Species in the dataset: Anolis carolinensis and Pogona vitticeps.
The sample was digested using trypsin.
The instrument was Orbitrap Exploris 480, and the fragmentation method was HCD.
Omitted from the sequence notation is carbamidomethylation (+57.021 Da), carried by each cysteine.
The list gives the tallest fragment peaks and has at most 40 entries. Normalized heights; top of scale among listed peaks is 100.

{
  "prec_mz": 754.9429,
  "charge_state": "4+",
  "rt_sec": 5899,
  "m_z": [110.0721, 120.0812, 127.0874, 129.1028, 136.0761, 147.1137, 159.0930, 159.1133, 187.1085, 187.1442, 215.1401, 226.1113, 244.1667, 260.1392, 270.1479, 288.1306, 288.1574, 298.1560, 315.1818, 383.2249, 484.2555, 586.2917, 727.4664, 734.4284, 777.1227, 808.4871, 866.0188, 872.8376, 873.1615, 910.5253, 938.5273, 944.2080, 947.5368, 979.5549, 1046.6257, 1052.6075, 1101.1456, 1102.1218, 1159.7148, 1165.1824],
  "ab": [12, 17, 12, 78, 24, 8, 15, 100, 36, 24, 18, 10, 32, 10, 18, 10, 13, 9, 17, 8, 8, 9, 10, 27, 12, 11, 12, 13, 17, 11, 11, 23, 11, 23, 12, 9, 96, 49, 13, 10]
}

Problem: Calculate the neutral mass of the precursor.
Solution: 3015.742 Da, from (m/z − 1.00728) × 4.

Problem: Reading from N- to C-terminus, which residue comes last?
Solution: The residue is lysine (K).

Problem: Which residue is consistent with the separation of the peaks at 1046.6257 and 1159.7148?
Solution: It works out to 113.0891, which fits leucine or isoleucine (L/I) (residue mass 113.0841).

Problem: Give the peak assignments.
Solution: 147.11 y1 +K; 244.17 y2 +P; 727.47 y6; 1046.63 y9 +GYV; 1159.71 y10 +L; 808.49 y15^2+; 866.02 y16^2+ +D; 947.54 y17^2+ +Y; 1052.61 y19^2+ +PL; 1101.15 y20^2+ +P; 734.43 y20^3+; 1165.18 y21^2+ +K; 777.12 y21^3+; 872.84 y23^3+ +TW; 910.53 y24^3+ +L; 944.21 y25^3+ +T; 187.11 b2 +SV; 288.16 b3 +T; 129.10 y1-18; 938.53 y17-18^2+; 270.15 b3-18; 383.22 b4-18; 159.11 a2; 187.14 internal TL-28; 215.14 internal TL; 315.18 internal WK; 586.29 internal PPLYD; 136.08 immonium Y; 159.09 immonium W

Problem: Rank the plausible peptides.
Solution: SVTLTWKPPLYDGGTKILGYVLEKLPK (good, 90%)

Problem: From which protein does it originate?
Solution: Titin (TTN, A0ABM5EUM0, Pogona vitticeps), residues 16667 to 16693.

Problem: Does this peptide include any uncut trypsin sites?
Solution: After K16 and K24; 2 in total.

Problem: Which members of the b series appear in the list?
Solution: b2 and b3.